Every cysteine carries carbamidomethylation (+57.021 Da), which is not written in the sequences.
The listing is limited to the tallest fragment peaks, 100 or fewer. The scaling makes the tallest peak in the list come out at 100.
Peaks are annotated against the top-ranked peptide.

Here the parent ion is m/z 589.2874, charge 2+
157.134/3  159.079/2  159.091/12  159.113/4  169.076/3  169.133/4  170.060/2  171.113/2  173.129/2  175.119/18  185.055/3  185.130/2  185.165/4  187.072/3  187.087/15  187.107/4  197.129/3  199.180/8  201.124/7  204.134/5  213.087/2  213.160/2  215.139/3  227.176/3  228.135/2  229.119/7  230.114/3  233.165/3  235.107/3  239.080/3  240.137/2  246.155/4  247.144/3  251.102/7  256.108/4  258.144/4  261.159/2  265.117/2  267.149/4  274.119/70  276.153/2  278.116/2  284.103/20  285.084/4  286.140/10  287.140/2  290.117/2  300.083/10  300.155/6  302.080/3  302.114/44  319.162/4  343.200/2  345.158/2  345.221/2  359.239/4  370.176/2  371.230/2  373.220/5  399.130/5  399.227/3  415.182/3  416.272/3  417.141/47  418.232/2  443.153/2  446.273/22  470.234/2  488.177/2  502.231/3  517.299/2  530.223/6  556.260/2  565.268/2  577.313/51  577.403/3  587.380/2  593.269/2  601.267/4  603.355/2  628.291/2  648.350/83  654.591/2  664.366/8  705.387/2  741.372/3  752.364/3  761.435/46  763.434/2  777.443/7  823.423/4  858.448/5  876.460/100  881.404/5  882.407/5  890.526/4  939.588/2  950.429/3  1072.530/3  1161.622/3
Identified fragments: 175.119 is y1; 246.155 is y2; 359.239 is y3; 446.273 is y4; 577.313 is y5; 648.350 is y6; 761.435 is y7; 876.460 is y8; 302.114 is b2; 417.141 is b3; 530.223 is b4; 601.267 is b5; 858.448 is y8-H2O; 284.103 is b2-H2O; 399.130 is b3-H2O; 274.119 is a2; 502.231 is a4; 157.134 is LA-CO internal; 173.129 is SI-CO internal; 185.130 is LA internal; 201.124 is SI internal; 229.119 is DL internal; 290.117 is AMS internal; 300.155 is DLA internal; 159.091 is Imm-W
Match: DWDLAMSIAR
Assignment confidence: 99%
Mods: none
Chemical formula: C51H80N14O16S
Error: +0.4 ppm
Intensity explained: 70%
Protein match: Phosphomethylpyrimidine synthase (thiC, O67259)
Taxon: Aquifex aeolicus
Order taken from the database: D1-W2
Apparently also in the isolation window: ADVILFVVDGK [z=2] - 187.072 is b2; 204.134 is y2; 286.140 is b3; 319.162 is y3; 418.232 is y4; 517.299 is y5; 664.366 is y6

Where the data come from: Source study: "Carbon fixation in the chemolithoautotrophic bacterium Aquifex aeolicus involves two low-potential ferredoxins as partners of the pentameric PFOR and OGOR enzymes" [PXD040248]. The specimen is from Aquifex aeolicus. Peptides were produced with trypsin as the protease. Acquisition details: instrument Q Exactive, fragmentation HCD.